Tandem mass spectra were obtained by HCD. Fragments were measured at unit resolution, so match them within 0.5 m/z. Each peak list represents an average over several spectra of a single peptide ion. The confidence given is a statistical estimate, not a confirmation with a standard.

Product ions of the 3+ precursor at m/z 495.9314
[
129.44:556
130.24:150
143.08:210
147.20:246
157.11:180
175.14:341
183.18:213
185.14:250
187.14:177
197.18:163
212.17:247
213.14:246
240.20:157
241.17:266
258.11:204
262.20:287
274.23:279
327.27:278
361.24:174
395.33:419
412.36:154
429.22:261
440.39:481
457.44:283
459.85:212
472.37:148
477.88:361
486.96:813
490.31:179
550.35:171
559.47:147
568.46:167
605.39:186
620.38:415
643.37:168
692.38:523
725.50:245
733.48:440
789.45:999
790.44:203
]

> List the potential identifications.
KVVIQEPSDEVDK, secure

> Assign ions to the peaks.
147.20 -> y1, 262.20 -> y2, 327.27 -> b3, 361.24 -> y3, 395.33 -> y7 2+, 412.36 -> a4, 440.39 -> b4, 459.85 -> y8 2+, 490.31 -> y4, 550.35 -> b5-H2O, 568.46 -> b5, 605.39 -> y5, 692.38 -> y6, 789.45 -> y7, 790.44 -> y7 iso1

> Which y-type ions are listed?
y1, y2, y3, y4, y5, y6, y7 and y8.

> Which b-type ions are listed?
b3, b4 and b5.